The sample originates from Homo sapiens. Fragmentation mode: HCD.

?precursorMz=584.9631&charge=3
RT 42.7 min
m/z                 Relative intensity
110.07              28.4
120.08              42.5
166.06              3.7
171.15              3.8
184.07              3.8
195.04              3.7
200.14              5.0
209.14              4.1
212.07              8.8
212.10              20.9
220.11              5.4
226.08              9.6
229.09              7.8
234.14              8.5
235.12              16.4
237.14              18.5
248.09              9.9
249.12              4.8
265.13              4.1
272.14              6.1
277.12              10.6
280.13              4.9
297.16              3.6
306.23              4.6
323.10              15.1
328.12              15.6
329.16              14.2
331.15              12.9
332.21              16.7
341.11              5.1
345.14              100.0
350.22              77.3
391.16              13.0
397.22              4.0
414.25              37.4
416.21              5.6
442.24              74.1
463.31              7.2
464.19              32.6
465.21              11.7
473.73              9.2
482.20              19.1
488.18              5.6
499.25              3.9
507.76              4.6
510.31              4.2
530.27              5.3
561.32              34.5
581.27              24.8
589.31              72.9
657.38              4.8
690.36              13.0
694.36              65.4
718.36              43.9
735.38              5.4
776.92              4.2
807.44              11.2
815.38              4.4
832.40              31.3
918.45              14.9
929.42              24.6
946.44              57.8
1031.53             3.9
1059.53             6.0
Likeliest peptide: RDGIFENNIIVHPND 99%
Modified residues: none
Share of listed intensity explained: 86%
Bond coverage: 12 of 14
Organism: Homo sapiens
Observed mass: 1751.867 Da
What each peak is: 345.14 -> y3, 350.22 -> internal IVH, 442.24 -> b4, 589.31 -> b5, 694.36 -> y6, 946.44 -> b8, 718.36 -> b6, 120.08 -> Imm-F, 414.25 -> a4, 561.32 -> a5, 464.19 -> y4-H2O, 832.40 -> b7, 110.07 -> Imm-H, 581.27 -> y5, 929.42 -> b8-NH3, 212.10 -> internal PN, 482.20 -> y4, 237.14 -> internal VH, 235.12 -> internal HP, 328.12 -> y3-NH3, 918.45 -> a8, 329.16 -> b3, 690.36 -> a6, 391.16 -> internal FEN, 465.21 -> b8-NH3++, 807.44 -> y7, 277.12 -> internal FE, 248.09 -> y2, 473.73 -> b8++, 229.09 -> internal NN, 463.31 -> internal IIVH, 272.14 -> b2, 1059.53 -> b9, 530.27 -> b9++, 249.12 -> internal FE-CO, 815.38 -> b7-NH3, 209.14 -> internal VH-CO, 1031.53 -> a9